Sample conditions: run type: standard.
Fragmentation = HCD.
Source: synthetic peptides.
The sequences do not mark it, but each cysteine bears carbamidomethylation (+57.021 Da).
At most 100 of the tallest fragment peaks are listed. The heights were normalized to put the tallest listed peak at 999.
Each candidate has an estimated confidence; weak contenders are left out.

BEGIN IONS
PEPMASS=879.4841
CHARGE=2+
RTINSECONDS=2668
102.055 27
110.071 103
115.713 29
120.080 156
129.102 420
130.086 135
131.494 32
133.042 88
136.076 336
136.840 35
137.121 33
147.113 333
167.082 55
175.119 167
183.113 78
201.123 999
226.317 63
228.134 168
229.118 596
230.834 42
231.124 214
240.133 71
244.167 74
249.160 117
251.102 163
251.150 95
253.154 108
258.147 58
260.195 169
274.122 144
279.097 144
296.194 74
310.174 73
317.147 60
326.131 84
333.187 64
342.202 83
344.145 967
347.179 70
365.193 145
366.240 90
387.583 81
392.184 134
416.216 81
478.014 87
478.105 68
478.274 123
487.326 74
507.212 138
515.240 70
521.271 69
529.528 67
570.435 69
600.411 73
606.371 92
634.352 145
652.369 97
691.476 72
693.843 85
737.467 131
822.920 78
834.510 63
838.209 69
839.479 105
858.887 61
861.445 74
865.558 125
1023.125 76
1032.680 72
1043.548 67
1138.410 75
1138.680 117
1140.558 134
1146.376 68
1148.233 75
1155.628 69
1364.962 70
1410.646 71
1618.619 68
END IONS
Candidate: DLDYLCIKHLNILK - 99%
Modified residues: only the fixed ones | Molecular formula: C80H132N20O22S | Monoisotopic mass: 1756.9546 Da | Explained intensity: 60% | Backbone bonds with an ion: 10 of 13 | Observed mass: 1756.954 Da | Residues the ladder does not order: D1-L2, C6-I7, N11-I12
Annotated peaks: imm H = 110.071 | y1-H2O = 129.102 | y1-NH3 = 130.086 | imm C(cam) = 133.042 | imm Y = 136.076 | y1 = 147.113 | a2 = 201.123 | int(LN) = 228.134 | b2 = 229.118 | int(DY-CO) = 251.102 | int(HL) = 251.150 | y2 = 260.195 | int(LC) = 274.122 | int(DY) = 279.097 | b3-H2O = 326.131 | b3 = 344.145 | int(HLN) = 365.193 | int(LDY) = 392.184 | int(HLNI) = 478.274 | y4 = 487.326 | b4 = 507.212 | y5 = 600.411 | y6 = 737.467 | y7 = 865.558 | y9 = 1138.680 | b9-H2O = 1140.558